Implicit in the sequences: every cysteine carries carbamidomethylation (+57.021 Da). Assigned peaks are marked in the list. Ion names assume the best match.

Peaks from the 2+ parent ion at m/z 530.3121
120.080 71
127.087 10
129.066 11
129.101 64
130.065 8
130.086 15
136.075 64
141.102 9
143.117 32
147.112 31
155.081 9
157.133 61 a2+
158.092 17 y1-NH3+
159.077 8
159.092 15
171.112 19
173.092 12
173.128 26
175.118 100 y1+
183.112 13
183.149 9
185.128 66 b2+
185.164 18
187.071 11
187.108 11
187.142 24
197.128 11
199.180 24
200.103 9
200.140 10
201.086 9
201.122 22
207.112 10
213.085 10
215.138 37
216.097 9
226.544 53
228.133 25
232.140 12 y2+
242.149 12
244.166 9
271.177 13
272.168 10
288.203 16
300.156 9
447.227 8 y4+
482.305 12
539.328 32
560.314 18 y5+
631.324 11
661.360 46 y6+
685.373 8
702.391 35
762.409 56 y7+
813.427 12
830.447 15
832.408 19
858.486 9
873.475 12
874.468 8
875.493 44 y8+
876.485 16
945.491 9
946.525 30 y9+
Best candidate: IALTTLNTGR
Chance of being right: 0.99
Modified residues: none; Chemical formula: C45H82N14O15; Theoretical neutral mass: 1058.6084 Da; Mass error: +1.2 ppm; Share of listed intensity explained: 32%; Observed mass: 1058.610 Da; Residues the ladder does not order: N7-T8

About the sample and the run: Proteins run on SDS-PAGE (short or long migration), excised from a single band, with or without cysteine reduction/alkylation, trypsin digestion; Orbitrap Exploris 480 data-dependent acquisition. The sample: material: tomb wall material. The sample was digested using trypsin. Source instrument: Orbitrap Exploris 480.